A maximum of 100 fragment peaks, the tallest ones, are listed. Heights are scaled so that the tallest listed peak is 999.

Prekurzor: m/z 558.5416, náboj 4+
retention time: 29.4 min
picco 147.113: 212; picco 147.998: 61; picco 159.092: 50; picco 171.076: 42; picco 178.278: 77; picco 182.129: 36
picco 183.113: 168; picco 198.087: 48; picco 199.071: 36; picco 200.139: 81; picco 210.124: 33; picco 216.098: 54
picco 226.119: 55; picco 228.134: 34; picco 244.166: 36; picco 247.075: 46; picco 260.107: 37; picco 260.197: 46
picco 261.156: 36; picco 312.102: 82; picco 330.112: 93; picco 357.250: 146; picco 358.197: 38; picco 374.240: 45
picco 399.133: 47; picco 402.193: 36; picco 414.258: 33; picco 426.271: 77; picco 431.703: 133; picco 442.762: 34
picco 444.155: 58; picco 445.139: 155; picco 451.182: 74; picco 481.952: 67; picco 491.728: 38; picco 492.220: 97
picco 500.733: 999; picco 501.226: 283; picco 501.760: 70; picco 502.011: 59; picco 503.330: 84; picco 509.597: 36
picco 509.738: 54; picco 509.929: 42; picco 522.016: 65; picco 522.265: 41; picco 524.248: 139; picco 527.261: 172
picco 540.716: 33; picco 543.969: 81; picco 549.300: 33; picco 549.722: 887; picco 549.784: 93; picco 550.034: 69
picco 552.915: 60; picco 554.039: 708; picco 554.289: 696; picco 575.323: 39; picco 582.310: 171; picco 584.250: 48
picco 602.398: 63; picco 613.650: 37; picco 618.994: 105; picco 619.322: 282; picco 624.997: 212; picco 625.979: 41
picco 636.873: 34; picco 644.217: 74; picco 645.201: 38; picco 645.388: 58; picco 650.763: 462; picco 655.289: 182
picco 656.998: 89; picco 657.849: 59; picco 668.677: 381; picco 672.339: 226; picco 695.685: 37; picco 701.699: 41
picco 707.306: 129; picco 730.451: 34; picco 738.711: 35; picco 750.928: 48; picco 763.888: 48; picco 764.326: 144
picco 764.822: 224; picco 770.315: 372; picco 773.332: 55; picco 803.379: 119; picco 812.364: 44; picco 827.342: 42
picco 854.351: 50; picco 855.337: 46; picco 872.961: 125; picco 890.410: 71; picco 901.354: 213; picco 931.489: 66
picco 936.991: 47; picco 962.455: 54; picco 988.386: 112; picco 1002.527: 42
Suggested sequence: QVMQDELDRKEEQVLRSK (99%)
Elemental formula: C92H159N29O33S | Calculated monoisotopic mass: 2230.1376 Da | Explained intensity: 28% | Cleavages seen: 11 of 17 | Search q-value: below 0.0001 | Precursor neutral mass: 2230.137 Da | Residues the ladder does not order: L7-D8, R9-E12, L15-S17
Annotation: 147.113: y1, 503.330: y4, 602.398: y5, 730.451: y6, 636.873: y10(2+), 750.928: y12(2+), 543.969: y13(3+), 872.961: y14(2+), 582.310: y14(3+), 936.991: y15(2+), 624.997: y15(3+), 668.677: y16(3+), 501.760: y16(4+), 701.699: y17(3+), 228.134: b2, 695.685: b17(3+), 210.124: b2-H2O, 584.250: b5-H2O, 200.139: a2, 554.039: prec-H2O(4+), 554.289: prec-NH3(4+), 502.011: y16(4+) iso1

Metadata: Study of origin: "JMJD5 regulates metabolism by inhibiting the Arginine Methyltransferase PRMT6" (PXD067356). Species listed for the study: Homo sapiens and Mus musculus. Sample details: genotype: JMJD5 wild type. The digestion used trypsin. Instrument = Orbitrap Fusion Lumos; fragmentation = HCD.